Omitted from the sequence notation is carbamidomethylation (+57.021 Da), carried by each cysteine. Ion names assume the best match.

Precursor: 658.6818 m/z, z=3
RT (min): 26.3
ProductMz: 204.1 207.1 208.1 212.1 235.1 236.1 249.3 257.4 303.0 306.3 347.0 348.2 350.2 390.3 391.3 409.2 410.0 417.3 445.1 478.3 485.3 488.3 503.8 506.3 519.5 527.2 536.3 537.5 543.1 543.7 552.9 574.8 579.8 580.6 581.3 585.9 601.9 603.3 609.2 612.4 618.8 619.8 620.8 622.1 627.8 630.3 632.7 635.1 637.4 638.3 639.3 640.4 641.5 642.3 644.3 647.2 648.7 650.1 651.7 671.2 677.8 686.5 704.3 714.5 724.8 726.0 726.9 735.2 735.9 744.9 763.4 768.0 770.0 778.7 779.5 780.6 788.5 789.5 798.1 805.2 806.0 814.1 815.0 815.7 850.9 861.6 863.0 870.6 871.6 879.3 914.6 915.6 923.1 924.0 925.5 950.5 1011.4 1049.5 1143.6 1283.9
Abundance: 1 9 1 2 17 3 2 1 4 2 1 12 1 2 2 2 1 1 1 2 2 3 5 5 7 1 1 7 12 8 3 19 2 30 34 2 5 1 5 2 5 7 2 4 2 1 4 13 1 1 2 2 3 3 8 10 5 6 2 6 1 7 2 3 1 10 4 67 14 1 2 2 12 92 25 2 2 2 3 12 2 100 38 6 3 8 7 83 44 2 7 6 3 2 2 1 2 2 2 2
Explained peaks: 639.3 y6 | 503.8 y9^2 +NRP | 622.1 y11^2 +HV | 686.5 y12^2 +E | 735.2 y13^2 +P | 778.7 y14^2 +S | 814.1 y15^2 +A | 543.1 y15^3 | 870.6 y16^2 +L | 635.1 y17^3 +Y | 235.1 b2 +AY | 348.2 b3 +L | 506.3 b5 +AS | 619.8 b11^2 | 914.6 b17^2 | 726.0 y13-H2O^2 | 861.6 y16-H2O^2 | 574.8 y16-H2O^3 | 488.3 b5-H2O | 207.1 a2
Proposed peptide: AYLASPEHVNRPVHGAQK
Estimated probability: 99%
Mods: none
Chemical formula: C87H136N28O25
Error: +0.2 ppm
Backbone bonds with an ion: 11 of 17
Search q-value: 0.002
Observed mass: 1973.024 Da

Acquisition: Taxon: Canis lupus familiaris. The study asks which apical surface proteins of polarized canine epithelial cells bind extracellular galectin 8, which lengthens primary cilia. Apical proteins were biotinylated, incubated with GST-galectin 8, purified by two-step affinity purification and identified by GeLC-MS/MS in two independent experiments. Sample details: treatment: GST-galectin 8 pull-down; extract: apical biotinylation and two-step affinity purification. Peptides were produced with trypsin as the protease. Instrument: LTQ Orbitrap Elite, CID. Fragment masses are of low resolution, good to about 0.5 m/z.